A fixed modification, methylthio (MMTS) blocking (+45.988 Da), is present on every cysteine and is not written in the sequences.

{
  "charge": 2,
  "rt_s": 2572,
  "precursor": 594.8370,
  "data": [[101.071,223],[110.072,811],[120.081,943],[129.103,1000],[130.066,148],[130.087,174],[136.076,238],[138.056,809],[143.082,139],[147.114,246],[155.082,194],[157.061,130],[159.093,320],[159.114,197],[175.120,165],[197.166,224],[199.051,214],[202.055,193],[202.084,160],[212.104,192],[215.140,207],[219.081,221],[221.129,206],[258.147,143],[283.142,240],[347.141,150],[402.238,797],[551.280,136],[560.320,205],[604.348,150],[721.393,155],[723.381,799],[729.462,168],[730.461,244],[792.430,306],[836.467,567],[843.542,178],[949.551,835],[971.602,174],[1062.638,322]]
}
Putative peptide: AM[Oxidation]QLTLLPGTK
ID confidence: fairly confident
Also possible: none
Mods: oxidation on M2 | Formula: C52H93N13O16S | Share of listed intensity explained: 26% | Backbone bonds with an ion: 5 of 10 | Organism: Saccharomyces cerevisiae | Precursor neutral mass: 1187.659 Da | Order not fixed by the main ion series: A1-M2, T5-L7, P8-T10
Peaks accounted for:
Q immonium	101.071
y1-18	129.103
y1-17	130.087
y1	147.114
b2-64	155.082
b2	219.081
b3-64	283.142
b3	347.141
y4	402.238
y7	729.462

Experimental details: Sample from Saccharomyces cerevisiae. The sample: material: mitochondria; method: Orbitrap Exploris 480, DDA positive mode. Digestion enzyme: trypsin.